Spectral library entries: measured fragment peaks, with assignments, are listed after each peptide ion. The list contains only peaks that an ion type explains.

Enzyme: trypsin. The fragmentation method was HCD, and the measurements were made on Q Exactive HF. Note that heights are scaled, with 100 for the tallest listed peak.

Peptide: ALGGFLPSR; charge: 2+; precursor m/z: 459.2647
<pre>
mz:120.0808, relInt:61, assignment:F immonium
mz:157.1335, relInt:69, assignment:a2
mz:175.1190, relInt:41, assignment:y1
mz:185.1282, relInt:23, assignment:b2
mz:262.1182, relInt:7, assignment:int. GGF
mz:342.1767, relInt:15, assignment:y3-NH3
mz:359.2022, relInt:21, assignment:y3
mz:472.2888, relInt:14, assignment:y4
mz:619.3573, relInt:7, assignment:y5
mz:676.3795, relInt:16, assignment:y6
mz:733.3997, relInt:100, assignment:y7
</pre>
Confidence: near certain, 99%

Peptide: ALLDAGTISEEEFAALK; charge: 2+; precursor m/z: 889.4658
<pre>
mz:120.0806, relInt:11, assignment:F immonium
mz:129.1021, relInt:11, assignment:y1-H2O
mz:147.1125, relInt:13, assignment:y1
mz:157.1335, relInt:71, assignment:a2
mz:185.1285, relInt:76, assignment:b2
mz:201.1231, relInt:8, assignment:int. IS
mz:229.1185, relInt:15, assignment:int. LD
mz:260.1968, relInt:11, assignment:y2
mz:298.2119, relInt:14, assignment:b3
mz:300.1541, relInt:12, assignment:int. LDA
mz:331.2349, relInt:17, assignment:y3
mz:342.2016, relInt:14, assignment:int. LLD
mz:402.2701, relInt:18, assignment:y4
mz:413.2395, relInt:21, assignment:b4
mz:549.3387, relInt:16, assignment:y5
mz:624.3331, relInt:18, assignment:b7-H2O
mz:678.3834, relInt:9, assignment:y6
mz:807.4194, relInt:10, assignment:y7
mz:936.4643, relInt:20, assignment:y8
mz:1023.4989, relInt:100, assignment:y9
mz:1136.5813, relInt:39, assignment:y10
mz:1237.6282, relInt:22, assignment:y11
mz:1294.6552, relInt:62, assignment:y12
mz:1365.6958, relInt:23, assignment:y13
mz:1480.7057, relInt:32, assignment:y14
</pre>
Confidence: near certain, 99%

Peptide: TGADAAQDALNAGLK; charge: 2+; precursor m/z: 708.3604
<pre>
mz:129.1021, relInt:88, assignment:y1-H2O
mz:130.0864, relInt:41, assignment:y1-NH3
mz:147.1127, relInt:100, assignment:y1
mz:159.0764, relInt:56, assignment:b2
mz:230.1138, relInt:28, assignment:b3
mz:345.1400, relInt:35, assignment:b4
mz:398.1664, relInt:26, assignment:b5-H2O
mz:416.1766, relInt:24, assignment:b5
mz:686.4178, relInt:25, assignment:y7
mz:801.4487, relInt:47, assignment:y8
mz:912.4788, relInt:25, assignment:y9-NH3
mz:929.5068, relInt:56, assignment:y9
mz:1000.5436, relInt:55, assignment:y10
mz:1071.5743, relInt:25, assignment:y11
</pre>
Confidence: near certain, 99%